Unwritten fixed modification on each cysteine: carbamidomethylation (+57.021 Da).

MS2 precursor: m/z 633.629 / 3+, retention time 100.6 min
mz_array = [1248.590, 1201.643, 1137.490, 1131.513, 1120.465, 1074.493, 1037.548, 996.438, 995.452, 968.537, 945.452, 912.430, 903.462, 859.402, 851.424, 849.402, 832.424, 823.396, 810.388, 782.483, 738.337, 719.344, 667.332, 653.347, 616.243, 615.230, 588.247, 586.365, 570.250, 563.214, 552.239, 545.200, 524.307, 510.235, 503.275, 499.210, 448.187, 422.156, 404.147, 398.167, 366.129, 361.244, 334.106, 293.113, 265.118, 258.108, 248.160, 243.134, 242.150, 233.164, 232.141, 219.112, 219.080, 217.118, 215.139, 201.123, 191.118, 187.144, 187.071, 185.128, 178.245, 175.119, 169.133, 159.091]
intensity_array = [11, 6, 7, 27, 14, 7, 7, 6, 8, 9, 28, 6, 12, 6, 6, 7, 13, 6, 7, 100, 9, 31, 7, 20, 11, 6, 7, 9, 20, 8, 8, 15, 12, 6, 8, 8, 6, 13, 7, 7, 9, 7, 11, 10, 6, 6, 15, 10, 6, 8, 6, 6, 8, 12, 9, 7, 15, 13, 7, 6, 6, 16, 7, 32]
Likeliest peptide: AFYSDALGEYEEYITK
ID confidence: 0.99
Could also be: none
Matched intensity: 18% | Bond coverage: 8 of 15 | Measured neutral mass: 1897.865 Da | Order not shown by the fragments: A1-F2, Y3-L7, Y10-E11, T15-K16
Marked peaks: a2 191.118 | b2 219.112 | y2 248.160 | y3 361.244 | y4 524.307 | y5 653.347 | y7 945.452 | y8 1074.493 | y9 1131.513

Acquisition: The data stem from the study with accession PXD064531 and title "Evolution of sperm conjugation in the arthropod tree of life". Sample details: organism: Cuerna striata; material: spermatostyles (pooled from several males); extract: SDS-PAGE gel slice, in-gel tryptic digest; fraction: gel slice 3. Digestion protease: trypsin. Tandem mass spectra were obtained on Orbitrap Fusion Lumos.